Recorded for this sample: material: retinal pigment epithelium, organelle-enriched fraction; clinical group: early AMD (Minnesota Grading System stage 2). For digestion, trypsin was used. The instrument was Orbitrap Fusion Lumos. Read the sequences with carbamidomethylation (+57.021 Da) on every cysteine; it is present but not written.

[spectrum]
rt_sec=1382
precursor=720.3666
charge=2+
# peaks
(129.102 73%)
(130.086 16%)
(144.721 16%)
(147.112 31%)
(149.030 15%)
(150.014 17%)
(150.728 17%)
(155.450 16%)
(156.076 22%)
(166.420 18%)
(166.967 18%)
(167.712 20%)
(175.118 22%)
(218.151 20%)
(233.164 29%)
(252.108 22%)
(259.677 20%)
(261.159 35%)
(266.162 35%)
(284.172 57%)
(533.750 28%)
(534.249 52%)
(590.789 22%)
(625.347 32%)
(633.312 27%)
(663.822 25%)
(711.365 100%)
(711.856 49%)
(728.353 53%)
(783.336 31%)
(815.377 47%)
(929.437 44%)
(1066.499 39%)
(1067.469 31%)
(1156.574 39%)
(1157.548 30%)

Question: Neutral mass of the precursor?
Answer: Evaluating 2 × (m/z − 1.00728) gives 1438.719 Da.

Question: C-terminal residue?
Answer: That is lysine (K).

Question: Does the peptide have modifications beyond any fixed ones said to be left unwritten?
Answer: No.

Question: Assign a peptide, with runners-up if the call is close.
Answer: LFIHNHEQHHK, 0.99

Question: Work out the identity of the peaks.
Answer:
129.10,y1-H2O
130.09,y1-NH3
147.11,y1
233.16,a2
252.11,internal-HN
261.16,b2
266.16,y2-H2O
284.17,y2
533.75,y8(2+)
625.35,b5
663.82,y10(2+)
711.37,precursor-H2O(2+)
711.86,precursor-NH3(2+)
815.38,y6
929.44,y7
1066.50,y8
1156.57,b9